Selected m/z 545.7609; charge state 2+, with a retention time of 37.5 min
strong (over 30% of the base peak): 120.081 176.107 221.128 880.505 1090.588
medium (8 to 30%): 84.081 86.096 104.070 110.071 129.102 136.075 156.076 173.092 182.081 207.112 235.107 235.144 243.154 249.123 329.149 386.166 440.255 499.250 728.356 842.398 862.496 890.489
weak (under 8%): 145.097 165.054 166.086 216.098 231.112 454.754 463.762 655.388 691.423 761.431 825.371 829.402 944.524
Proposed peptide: FTNTQITEH
Probability: 0.99
Mods: none
Calculated monoisotopic mass: 1089.5091 Da
Precursor mass error: -1.7 ppm
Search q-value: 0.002
Protein: Condensin complex subunit 2 (NCAPH, Q15003)
Position in protein: 102-110
Organism: Homo sapiens
Labelled peaks:
ion	m/z
Imm-L/I	86.096
Imm-H	110.071
Imm-F	120.081
y1	156.076
a2	221.128
b2-H2O	231.112
b2	249.123
y3	386.166
y4	499.250
y6	728.356
y7-NH3	825.371
y7	842.398

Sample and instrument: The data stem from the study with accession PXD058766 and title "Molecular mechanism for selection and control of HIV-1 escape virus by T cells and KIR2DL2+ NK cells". Organisms in this study: Homo sapiens and Human immunodeficiency virus 1. Sample details: strain: CD4.221-C*12:02; material: B lymphoblastoid cells; treatment: HIV-1 NL4-3 infection; genotype: virus wild type; time: 3 days post infection; extract: HLA class I peptides (W6/32 immunoprecipitation); fraction: even fraction pool. These peptides were analyzed without prior protease digestion. The mass spectrometer was Q Exactive HF.